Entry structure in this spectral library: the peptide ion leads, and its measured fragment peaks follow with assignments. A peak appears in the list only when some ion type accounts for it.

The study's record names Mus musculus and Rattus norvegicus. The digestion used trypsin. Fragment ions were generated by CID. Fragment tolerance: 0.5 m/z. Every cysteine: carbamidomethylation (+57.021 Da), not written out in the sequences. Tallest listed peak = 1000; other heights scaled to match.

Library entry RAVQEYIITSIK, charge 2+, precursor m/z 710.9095
347.20/131[y3] 374.22/86[b6++] 430.90/127[b7++] 448.32/211[y4] 455.34/71[b4] 487.31/116[b8++] 528.85/78[b9-H2O++] 561.32/116[y5] 584.28/302[b5] 747.36/590[b6]
748.37/144[b6 isotope] 832.45/141[a7] 837.57/93[y7] 843.43/92[b7-NH3] 860.46/1000[b7] 861.41/283[b7 isotope] 945.57/193[a8] 973.55/604[b8] 974.55/220[b8 isotope] 1056.62/76[b9-H2O]
1074.59/198[b9] 1075.66/74[b9 isotope] 1143.60/252[b10-H2O] 1161.61/321[b10] 1162.63/153[b10 isotope] 1246.70/133[y11-H2O or a11] 1274.71/315[b11] 1275.71/155[b11 isotope]
Probability correct: 0.99

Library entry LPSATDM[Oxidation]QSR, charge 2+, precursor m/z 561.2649
390.23/44[y3] 447.21/219[y8-H2O++] 495.75/234[y9-H2O++] 504.76/1000[y9++] 537.31/130[y4] 585.32/85[b6] 652.18/144[y5] 753.34/235[y6] 824.35/171[y7] 893.37/43[y8-H2O]
911.42/315[y8]
Probability correct: 0.99

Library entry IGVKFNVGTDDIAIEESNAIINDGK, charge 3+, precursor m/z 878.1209
433.31/568[y4] 546.23/1000[y5] 547.33/296[y5 isotope] 657.01/255[b13-H2O++] 659.42/653[y6 or b6] 713.77/237[b14-H2O++ or b14-NH3++] 730.47/410[y7] 758.56/272[b7] 786.77/290[b15++] 844.37/584[y8]
851.46/351[b16++] 931.56/780[y9] 932.63/245[y9 isotope] 952.37/388[b18++] 987.84/734[b19++ or y19++] 1043.97/756[b20++] 1060.61/532[y10] 1061.65/261[y10 isotope] 1100.89/852[b21++] 1158.00/333[b22++]
1172.69/234[y11-NH3] 1189.70/574[y11] 1215.49/468[b23++] 1330.78/229[b13]
Probability correct: 0.99